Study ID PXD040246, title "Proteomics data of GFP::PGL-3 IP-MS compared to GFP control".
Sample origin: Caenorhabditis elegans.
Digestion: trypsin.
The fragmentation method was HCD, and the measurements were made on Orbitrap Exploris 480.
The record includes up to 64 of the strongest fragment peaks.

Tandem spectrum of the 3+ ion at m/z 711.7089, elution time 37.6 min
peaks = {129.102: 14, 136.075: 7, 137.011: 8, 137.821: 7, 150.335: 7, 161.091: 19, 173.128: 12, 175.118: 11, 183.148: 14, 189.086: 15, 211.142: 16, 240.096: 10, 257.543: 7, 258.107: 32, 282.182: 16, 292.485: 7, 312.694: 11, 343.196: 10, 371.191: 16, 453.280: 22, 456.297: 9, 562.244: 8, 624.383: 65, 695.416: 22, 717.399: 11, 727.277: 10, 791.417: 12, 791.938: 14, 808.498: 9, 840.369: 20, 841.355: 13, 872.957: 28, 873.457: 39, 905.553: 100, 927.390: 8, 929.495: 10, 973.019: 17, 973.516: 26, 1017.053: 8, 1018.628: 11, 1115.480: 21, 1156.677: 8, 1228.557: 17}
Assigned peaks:
y1 175.118
y4 456.297
y6 624.383
y6²⁺ 312.694
y7 695.416
y8 808.498
y9 905.553
y9²⁺ 453.280
y10 1018.628
y15²⁺ 791.417
y16²⁺ 872.957
y17²⁺ 929.495
y18²⁺ 973.019
b2 189.086
b8 841.355
b10 1115.480
b11 1228.557
b3-H2O 258.107
b4-H2O 371.191
a2 161.091
internal IP-CO 183.148
internal IP 211.142
internal PLA 282.182
imm Y 136.075
y16²⁺+i 873.457
y18²⁺+i 973.516
Possible peptides:
  TSSIYDSSHHIPLAPAPIAR: 0.99
PTMs: none | Chemical formula: C95H149N27O29 | Share of listed intensity explained: 77% | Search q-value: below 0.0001 | Source protein: Protein kinase domain-containing protein (CELE_T12G3.2, D3YT30) | Protein positions: 857-876 | Organism: Caenorhabditis elegans | Residues the ladder does not order: T1-S2, D6-S8, P15-A16, P17-A19